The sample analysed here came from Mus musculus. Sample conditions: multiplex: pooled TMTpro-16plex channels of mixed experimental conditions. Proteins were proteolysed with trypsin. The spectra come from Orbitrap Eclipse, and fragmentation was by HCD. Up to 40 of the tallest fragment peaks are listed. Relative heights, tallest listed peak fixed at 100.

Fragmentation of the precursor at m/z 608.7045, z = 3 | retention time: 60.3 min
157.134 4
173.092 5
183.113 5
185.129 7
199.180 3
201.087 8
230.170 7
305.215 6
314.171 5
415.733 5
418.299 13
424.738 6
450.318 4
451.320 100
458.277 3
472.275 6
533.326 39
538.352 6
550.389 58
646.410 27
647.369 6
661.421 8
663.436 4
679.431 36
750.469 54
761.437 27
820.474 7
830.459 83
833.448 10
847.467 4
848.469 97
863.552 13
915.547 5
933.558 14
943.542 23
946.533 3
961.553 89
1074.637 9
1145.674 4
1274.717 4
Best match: [+304.2071]-LDLDSIIAEVK[+304.2071]
P(correct): 0.99
Elemental formula: C70[13C]14H144N14[15N]4O25
Calculated monoisotopic mass: 1823.0901 Da
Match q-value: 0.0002
Termini: one end was not made by the enzyme
Identified fragments: int. IA-CO = 157.134 | int. AE-CO = 173.092 | int. IA = 185.129 | int. AE = 201.087 | cleaved tag = 305.215 | int. IAE = 314.171 | b1 = 418.299 | y1 = 451.320 | b2 = 533.326 | y2 = 550.389 | b3 = 646.410 | y3-H2O = 661.421 | y3 = 679.431 | y4 = 750.469 | b4 = 761.437 | a5 = 820.474 | b5-H2O = 830.459 | b5 = 848.469 | y5 = 863.552 | a6 = 933.558 | b6-H2O = 943.542 | b6 = 961.553 | b7 = 1074.637 | b8 = 1145.674 | b9 = 1274.717